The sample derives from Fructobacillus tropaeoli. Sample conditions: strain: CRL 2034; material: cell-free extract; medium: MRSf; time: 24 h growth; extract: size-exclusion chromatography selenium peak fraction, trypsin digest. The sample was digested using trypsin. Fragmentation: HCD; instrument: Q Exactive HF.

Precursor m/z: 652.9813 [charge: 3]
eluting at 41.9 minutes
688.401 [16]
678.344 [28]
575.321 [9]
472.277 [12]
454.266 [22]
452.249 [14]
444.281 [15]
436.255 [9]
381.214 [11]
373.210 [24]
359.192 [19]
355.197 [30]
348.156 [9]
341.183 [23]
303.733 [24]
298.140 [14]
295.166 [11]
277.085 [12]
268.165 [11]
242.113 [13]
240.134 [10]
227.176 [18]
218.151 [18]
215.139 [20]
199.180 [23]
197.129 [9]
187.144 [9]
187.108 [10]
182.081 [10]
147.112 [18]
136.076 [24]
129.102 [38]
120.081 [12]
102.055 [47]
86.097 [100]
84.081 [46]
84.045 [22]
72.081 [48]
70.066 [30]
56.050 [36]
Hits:
1. KVFEAIM[+15.9949]EGEEPEAYAK | 0.90
Modifications: oxidation on M7 | Chemical formula: C87H133N19O30S | Theoretical neutral mass: 1955.9186 Da | Share of listed intensity explained: 58% | Cleavages seen: 7 of 16 | From protein: Aspartyl/glutamyl-tRNA(Asn/Gln) amidotransferase subunit B (gatB, A0ABN9YS00) | Residues whose order the peaks leave open: K1-A5, M7-E11, P12-E13
Peak assignments:
688.401 [16] [b6]
678.344 [28] [y6]
575.321 [9] [b5]
472.277 [12] [n/a]
454.266 [22] [n/a]
452.249 [14] [y4]
444.281 [15] [n/a]
436.255 [9] [n/a]
381.214 [11] [y3]
373.210 [24] [n/a]
359.192 [19] [n/a]
355.197 [30] [n/a]
348.156 [9] [internal FEA]
341.183 [23] [n/a]
303.733 [24] [n/a]
298.140 [14] [internal PEA]
295.166 [11] [n/a]
277.085 [12] [n/a]
268.165 [11] [n/a]
242.113 [13] [n/a]
240.134 [10] [n/a]
227.176 [18] [n/a]
218.151 [18] [y2]
215.139 [20] [n/a]
199.180 [23] [n/a]
197.129 [9] [n/a]
187.144 [9] [n/a]
187.108 [10] [n/a]
182.081 [10] [n/a]
147.112 [18] [y1]
136.076 [24] [immonium Y]
129.102 [38] [y1-18]
120.081 [12] [immonium F]
102.055 [47] [immonium E]
86.097 [100] [immonium L/I]
84.081 [46] [immonium K-17]
84.045 [22] [immonium E-18]
72.081 [48] [immonium V]
70.066 [30] [immonium P]
56.050 [36] [n/a]